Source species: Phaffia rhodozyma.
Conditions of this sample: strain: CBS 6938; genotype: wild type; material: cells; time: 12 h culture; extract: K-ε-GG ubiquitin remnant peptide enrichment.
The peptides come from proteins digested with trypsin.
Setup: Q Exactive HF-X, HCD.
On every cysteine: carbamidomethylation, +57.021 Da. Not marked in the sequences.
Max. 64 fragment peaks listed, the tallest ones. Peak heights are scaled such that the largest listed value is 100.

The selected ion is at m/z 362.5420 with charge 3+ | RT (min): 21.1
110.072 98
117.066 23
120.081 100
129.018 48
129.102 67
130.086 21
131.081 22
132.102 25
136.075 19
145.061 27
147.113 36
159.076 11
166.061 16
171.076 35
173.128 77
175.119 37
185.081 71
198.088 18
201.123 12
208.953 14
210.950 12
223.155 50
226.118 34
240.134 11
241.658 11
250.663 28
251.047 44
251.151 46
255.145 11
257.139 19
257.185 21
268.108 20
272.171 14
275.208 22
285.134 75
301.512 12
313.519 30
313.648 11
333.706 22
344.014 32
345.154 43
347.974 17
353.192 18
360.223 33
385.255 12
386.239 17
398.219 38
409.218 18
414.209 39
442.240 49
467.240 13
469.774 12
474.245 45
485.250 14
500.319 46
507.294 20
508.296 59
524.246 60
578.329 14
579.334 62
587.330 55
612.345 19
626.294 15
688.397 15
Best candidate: FHLSTPQKK
Assignment confidence: 0.99
Modified residues: none
Calculated mass: 1084.6029 Da
Explained intensity: 33%
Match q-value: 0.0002
Residues whose order the peaks leave open: P6-Q7
What each peak is:
110.072,H immonium
120.081,F immonium
129.102,y1-H2O
130.086,y1-NH3
147.113,y1
250.663,y4 2+
257.139,a2
275.208,y2
285.134,b2
313.519,y8 3+
385.255,y3-H2O
386.239,y3-NH3
398.219,b3
467.240,b4-H2O
469.774,y8 2+
485.250,b4
500.319,y4
688.397,y6